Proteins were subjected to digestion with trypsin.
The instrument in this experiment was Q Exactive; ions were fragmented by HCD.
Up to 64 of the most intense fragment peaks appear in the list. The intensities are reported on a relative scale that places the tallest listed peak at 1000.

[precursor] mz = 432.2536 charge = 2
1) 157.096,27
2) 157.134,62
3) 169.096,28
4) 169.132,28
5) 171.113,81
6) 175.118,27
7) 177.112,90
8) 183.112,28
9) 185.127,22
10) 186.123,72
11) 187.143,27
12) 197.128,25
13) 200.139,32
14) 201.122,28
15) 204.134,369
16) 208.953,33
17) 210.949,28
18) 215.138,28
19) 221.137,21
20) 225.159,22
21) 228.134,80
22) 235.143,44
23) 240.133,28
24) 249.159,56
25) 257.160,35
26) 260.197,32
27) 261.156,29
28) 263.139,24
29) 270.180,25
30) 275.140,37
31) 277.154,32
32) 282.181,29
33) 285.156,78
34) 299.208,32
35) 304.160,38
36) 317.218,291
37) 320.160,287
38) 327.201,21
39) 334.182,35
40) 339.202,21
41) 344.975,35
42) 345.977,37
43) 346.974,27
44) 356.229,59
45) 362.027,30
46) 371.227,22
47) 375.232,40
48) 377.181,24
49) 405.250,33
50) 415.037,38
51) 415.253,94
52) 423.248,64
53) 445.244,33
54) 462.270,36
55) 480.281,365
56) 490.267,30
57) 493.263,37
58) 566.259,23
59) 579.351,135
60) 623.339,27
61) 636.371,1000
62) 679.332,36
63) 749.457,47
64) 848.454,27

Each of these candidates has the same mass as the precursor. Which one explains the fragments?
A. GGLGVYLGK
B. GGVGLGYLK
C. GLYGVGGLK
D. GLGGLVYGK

Candidate A. b and y ions matched: 9 for A, 4 for B, 5 for C and 6 for D.

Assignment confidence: 99%
Fragment annotation:
GV internal 157.096
GL internal 171.113
y(2)-H2O 186.123
a(3) 200.139
y(2) 204.134
b(3) 228.134
VY-CO internal 235.143
YL-CO internal 249.159
a(4) 257.160
VY internal 263.139
LGV internal 270.180
YL internal 277.154
b(4) 285.156
y(3)-H2O 299.208
y(3) 317.218
GVY internal 320.160
GLGV internal 327.201
y(7)²⁺ 375.232
p-H2O²⁺ 423.248
y(4)-H2O 462.270
y(4) 480.281
y(5) 579.351
y(6) 636.371
y(7) 749.457